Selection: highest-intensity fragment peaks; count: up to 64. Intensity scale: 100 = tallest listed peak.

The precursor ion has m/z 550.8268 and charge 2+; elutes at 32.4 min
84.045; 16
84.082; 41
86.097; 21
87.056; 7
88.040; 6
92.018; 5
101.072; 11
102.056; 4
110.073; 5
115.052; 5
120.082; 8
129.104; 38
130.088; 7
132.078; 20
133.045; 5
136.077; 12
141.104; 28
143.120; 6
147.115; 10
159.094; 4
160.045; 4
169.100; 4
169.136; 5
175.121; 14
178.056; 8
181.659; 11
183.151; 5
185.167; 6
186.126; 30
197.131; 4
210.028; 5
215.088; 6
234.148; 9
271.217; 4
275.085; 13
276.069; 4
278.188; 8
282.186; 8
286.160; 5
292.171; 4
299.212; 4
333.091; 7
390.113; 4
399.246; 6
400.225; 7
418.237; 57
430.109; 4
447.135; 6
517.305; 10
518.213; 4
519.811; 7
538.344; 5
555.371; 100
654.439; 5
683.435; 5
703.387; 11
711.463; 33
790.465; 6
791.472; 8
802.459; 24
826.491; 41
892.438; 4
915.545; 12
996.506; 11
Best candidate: (cam)-KLVWVPSSK (tentative); alternatively K(cam)LVWVPSSK (tentative)
Same sequence; the site is what is uncertain.
Organism: Mus musculus | Observed mass: 1099.639 Da
Assignments (top candidate): 418.237 -> y4, 84.082 -> K-17 immonium, 129.104 -> y1-18, 186.126 -> b1, 802.459 -> y7, 86.097 -> L/I immonium, 915.545 -> y8, 703.387 -> y6, 147.115 -> y1, 517.305 -> y5, 234.148 -> y2, 282.186 -> b2-17, 130.088 -> y1-17, 400.225 -> y4-18, 399.246 -> internal LVW, 683.435 -> b5, 299.212 -> b2, 159.094 -> W immonium, 271.217 -> a2

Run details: Material from Mus musculus was analysed. Conditions of this sample: material: keratinocytes; genotype: Cre-inducible TurboID-MAP3K1 transgenic. Digestion was done with trypsin. Fragmentation was carried out by HCD, with Orbitrap Eclipse as the instrument.